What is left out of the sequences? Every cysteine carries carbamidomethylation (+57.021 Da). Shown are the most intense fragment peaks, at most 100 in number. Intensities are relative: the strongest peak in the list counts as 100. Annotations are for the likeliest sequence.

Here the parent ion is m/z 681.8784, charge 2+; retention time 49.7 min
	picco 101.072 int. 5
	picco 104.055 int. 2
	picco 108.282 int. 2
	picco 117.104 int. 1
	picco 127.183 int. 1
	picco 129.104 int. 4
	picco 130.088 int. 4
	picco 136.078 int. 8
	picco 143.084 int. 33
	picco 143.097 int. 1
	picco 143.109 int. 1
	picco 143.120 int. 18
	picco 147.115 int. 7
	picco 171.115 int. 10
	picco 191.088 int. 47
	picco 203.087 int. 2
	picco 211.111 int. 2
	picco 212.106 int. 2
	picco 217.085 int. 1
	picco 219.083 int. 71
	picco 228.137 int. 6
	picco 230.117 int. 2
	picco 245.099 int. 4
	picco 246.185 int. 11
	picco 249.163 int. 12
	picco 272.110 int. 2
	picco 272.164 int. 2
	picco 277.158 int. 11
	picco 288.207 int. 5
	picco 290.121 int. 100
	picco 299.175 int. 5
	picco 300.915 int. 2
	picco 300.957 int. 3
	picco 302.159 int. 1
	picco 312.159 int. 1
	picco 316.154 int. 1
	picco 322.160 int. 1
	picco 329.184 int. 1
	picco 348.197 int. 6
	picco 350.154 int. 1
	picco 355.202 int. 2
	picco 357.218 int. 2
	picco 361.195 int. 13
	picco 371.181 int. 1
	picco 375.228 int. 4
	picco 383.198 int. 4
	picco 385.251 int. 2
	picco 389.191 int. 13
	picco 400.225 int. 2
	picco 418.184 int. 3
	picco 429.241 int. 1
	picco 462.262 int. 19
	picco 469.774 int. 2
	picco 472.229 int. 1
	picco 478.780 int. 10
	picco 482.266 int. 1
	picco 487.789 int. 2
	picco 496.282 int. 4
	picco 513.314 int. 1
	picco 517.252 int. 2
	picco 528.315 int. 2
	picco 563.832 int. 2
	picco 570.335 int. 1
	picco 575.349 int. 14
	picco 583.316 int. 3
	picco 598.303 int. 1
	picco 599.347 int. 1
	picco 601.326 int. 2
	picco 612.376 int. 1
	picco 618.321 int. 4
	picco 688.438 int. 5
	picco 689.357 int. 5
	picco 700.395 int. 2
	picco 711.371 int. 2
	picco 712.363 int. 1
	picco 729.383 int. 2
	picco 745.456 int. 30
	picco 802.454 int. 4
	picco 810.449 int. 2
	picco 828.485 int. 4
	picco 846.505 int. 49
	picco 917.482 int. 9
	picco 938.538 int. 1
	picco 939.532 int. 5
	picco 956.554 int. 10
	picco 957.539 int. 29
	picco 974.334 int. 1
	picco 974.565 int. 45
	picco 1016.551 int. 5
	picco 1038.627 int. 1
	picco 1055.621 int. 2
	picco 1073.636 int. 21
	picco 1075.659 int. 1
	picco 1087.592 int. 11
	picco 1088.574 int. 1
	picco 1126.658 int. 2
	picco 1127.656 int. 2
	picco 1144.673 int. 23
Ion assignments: 147.115 y1 | 246.185 y2 | 375.228 y3 | 462.262 y4 | 575.349 y5 | 688.438 y6 | 745.456 y7 | 846.505 y8 | 974.565 y9 | 487.789 y9++ | 1073.636 y10 | 1144.673 y11 | 219.083 b2 | 290.121 b3 | 389.191 b4 | 517.252 b5 | 129.104 y1-H2O | 130.088 y1-NH3 | 357.218 y3-H2O | 956.554 y9-H2O | 957.539 y9-NH3 | 478.780 y9-H2O++ | 1055.621 y10-H2O | 528.315 y10-H2O++ | 1126.658 y11-H2O | 1127.656 y11-NH3 | 563.832 y11-H2O++ | 272.110 b3-H2O | 371.181 b4-H2O | 191.088 a2 | 361.195 a4 | 143.120 int. AV-CO | 171.115 int. AV | 203.087 int. MA | 212.106 int. QT-H2O | 217.085 int. SE | 228.137 int. VQ | 230.117 int. QT | 272.164 int. TGL | 299.175 int. AVQ | 302.159 int. MAV | 316.154 int. SEV | 329.184 int. VQT | 385.251 int. TGLL | 400.225 int. AVQT | 429.241 int. LSEV | 101.072 Q immonium | 104.055 M immonium
Best candidate: SMAVQTGLLSEVK
Confidence: 99%
Alternative assignments: none
Mods: none; Chemical formula: C58H103N15O20S; Explained intensity: 77%; Cleavages seen: 11 of 12; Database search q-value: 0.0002; From protein: Alanine--tRNA ligase (alaS, A0AAW8RDL1); Position in protein: 444-456; Measured neutral mass: 1361.742 Da
Probable second peptide in the scan: YLAVDLASQDIR, charge 2, m/z 682.37; its peaks: 277.158 b2 | 288.207 y2 | 348.197 b3 | 802.454 y7 | 917.482 y8 | 1016.551 y9 | 1087.592 y10

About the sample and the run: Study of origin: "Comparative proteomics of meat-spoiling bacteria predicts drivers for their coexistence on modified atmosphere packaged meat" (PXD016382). Conditions of this sample: material: bacterial cells; medium: meat simulation medium; time: exponential growth phase. Digestion was done with trypsin. These are HCD spectra acquired on Q Exactive HF-X.